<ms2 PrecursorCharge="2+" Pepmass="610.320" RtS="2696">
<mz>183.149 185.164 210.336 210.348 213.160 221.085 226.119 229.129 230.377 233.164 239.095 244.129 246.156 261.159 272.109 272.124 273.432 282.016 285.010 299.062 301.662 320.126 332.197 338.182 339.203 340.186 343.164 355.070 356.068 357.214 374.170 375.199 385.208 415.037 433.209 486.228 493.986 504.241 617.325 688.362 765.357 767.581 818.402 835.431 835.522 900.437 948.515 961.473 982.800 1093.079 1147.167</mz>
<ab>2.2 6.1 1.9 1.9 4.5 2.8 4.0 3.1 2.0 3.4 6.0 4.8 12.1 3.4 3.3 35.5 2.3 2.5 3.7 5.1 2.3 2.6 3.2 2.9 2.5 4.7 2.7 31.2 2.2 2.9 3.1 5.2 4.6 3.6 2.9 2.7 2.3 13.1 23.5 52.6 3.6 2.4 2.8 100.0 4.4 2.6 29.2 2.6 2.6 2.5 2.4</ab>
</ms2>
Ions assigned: {"246.156": "y2+ +AR", "375.199": "y3+ +E", "504.241": "y4+ +E", "617.325": "y5+ +L", "688.362": "y6+ +A", "835.431": "y7+ +F", "948.515": "y8+ +L", "272.124": "b3+ +GDV", "385.208": "b4+ +L", "229.129": "y2-NH3+", "486.228": "y4-H2O+", "818.402": "y7-NH3+", "244.129": "a3+", "357.214": "a4+", "185.164": "internal VL-CO", "213.160": "internal VL", "233.164": "internal LF-CO", "261.159": "internal LF", "332.197": "internal LFA"}
Matches:
#1 GDVLFALEEAR	0.99
Mods: none | Chemical formula: C54H86N14O18 | Source protein: Peptidase, M16 family (CT1548, Q8KC77) | Position in protein: 875-885 | Order not fixed by the main ion series: G1-V3, A10-R11

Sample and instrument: In terms of species, the sample is from Chlorobaculum tepidum TLS. The proteins underwent trypsin digestion. Fragmentation method: HCD.